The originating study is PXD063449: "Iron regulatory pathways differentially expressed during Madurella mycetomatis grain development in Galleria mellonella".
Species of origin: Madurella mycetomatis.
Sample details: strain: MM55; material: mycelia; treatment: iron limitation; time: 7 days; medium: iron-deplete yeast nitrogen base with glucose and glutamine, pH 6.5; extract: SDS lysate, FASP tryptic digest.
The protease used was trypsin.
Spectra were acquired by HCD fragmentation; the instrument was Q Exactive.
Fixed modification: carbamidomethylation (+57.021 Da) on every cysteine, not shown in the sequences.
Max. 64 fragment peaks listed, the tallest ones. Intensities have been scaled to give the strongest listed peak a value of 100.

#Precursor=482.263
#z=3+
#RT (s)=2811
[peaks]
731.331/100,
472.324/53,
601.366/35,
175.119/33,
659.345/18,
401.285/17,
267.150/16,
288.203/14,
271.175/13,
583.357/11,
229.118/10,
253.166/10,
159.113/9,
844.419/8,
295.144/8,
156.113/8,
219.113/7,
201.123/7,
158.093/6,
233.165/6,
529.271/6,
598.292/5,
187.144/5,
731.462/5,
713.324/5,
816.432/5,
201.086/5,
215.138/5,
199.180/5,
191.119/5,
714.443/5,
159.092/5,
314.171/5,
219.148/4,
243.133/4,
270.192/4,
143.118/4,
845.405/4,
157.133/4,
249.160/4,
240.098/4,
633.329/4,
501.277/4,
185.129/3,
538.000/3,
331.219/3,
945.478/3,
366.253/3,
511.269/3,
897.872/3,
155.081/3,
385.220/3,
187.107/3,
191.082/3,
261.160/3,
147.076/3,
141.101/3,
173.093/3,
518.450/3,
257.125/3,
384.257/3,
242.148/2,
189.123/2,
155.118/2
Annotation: 175.12 -> y1, 288.20 -> y2, 401.29 -> y3, 472.32 -> y4, 601.37 -> y5, 714.44 -> y6, 270.19 -> b2, 385.22 -> b3, 529.27 -> b5, 731.33 -> b7, 844.42 -> b8, 158.09 -> y1-NH3, 271.18 -> y2-NH3, 384.26 -> y3-NH3, 583.36 -> y5-H2O, 253.17 -> b2-NH3, 598.29 -> b6-H2O, 713.32 -> b7-H2O, 501.28 -> a5, 157.13 -> internal-AL-CO, 173.09 -> internal-EA-CO, 185.13 -> internal-AL, 201.09 -> internal-EA, 201.12 -> internal-DL-CO, 215.14 -> internal-LE-CO, 229.12 -> internal-DL, 243.13 -> internal-LE, 314.17 -> internal-LEA
Top hit: LRDGSSDLEALLR, very high
Modified residues: none
Formula: C60H105N19O22
Calculated mass: 1443.7682 Da
Bonds covered: 9 of 12
Residues the ladder does not order: L1-R2, G4-S5, S6-D7